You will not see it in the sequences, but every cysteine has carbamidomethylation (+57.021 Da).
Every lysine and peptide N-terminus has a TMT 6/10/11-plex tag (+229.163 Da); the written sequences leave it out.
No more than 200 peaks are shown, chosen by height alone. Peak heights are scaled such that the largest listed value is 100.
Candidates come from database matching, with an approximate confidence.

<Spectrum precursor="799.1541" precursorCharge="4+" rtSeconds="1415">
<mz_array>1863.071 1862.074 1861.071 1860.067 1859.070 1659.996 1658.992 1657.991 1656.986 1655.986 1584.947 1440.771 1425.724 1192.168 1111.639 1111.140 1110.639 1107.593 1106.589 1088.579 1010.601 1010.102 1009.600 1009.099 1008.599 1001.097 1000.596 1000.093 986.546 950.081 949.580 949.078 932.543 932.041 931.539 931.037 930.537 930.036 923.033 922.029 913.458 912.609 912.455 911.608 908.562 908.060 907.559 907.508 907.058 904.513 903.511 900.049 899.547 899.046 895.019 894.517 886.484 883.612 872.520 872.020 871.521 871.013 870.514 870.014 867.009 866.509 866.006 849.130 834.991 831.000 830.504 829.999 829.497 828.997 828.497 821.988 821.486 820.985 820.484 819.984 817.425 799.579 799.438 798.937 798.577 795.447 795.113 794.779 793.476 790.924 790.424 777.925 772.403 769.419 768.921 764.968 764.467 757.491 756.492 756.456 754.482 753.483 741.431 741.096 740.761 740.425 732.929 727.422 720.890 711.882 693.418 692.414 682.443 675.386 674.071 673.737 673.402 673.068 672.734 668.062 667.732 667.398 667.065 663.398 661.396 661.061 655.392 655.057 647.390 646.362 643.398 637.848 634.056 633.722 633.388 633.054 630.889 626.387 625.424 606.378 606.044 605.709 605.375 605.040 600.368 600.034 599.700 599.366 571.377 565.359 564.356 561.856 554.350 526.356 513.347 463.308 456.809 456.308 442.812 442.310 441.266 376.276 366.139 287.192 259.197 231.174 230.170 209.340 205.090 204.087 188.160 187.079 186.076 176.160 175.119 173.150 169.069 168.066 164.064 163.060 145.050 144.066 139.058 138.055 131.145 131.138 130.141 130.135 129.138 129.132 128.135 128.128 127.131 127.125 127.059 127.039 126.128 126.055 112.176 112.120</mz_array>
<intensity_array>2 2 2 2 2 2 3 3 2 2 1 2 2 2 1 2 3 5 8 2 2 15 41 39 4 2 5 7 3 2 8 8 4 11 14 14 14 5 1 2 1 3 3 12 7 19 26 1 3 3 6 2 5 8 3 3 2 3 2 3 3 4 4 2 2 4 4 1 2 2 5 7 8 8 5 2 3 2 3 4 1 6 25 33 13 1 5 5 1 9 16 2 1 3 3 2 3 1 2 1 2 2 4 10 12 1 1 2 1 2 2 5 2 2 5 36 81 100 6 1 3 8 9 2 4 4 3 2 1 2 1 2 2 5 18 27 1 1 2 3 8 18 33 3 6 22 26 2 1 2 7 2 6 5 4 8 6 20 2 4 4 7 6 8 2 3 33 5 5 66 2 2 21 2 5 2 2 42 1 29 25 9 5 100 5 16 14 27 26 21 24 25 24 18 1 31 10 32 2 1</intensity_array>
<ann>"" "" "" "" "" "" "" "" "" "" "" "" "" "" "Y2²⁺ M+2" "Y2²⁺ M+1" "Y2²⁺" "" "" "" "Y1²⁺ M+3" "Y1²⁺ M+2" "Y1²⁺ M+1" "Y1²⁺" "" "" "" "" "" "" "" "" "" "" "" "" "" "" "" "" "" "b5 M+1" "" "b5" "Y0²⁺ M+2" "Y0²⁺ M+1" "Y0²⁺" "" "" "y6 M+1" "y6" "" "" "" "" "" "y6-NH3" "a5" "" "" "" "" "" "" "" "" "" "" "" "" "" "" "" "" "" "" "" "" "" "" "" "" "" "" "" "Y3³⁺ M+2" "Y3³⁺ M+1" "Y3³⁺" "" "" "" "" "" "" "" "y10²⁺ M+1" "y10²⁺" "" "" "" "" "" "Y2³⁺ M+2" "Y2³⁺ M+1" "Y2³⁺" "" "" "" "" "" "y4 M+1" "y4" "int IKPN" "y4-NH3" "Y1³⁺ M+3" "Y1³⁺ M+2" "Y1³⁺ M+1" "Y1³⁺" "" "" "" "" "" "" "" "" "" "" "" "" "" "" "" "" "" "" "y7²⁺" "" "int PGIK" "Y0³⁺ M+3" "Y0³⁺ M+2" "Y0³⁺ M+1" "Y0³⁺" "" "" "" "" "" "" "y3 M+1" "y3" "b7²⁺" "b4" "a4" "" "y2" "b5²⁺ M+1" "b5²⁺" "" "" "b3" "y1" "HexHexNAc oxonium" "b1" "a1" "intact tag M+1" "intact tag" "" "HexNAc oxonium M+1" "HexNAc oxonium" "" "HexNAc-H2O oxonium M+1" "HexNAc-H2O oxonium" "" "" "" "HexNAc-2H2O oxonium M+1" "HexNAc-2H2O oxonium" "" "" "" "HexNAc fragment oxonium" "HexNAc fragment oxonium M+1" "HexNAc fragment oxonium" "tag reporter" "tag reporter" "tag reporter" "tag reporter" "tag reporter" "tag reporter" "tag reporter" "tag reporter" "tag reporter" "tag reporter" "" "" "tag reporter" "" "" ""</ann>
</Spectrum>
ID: GPGIKPN[Glycan:HexNAc2Hex6]QTSK isolated at M+1
Certainty: probable, 90%
Alternative assignments: n/a
Elemental formula: C124[13C]12H229N20[15N]3O62
Calculated monoisotopic mass: 3191.5787 Da
Explained intensity: 61%
Source protein: N-acetylglucosamine-6-sulfatase (GNS, P15586)
Protein's organism: Homo sapiens
Stretches of unproven order: P2-G3, P6-N7

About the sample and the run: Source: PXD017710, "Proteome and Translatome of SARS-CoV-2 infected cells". The sample is from Homo sapiens. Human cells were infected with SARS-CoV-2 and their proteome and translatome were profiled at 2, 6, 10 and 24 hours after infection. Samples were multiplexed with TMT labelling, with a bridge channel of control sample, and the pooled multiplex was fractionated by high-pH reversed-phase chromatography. Sample conditions: run type: fraction series; material: cells; fraction: 6. Proteolysis: trypsin. Instrument = Q Exactive HF; fragmentation = HCD.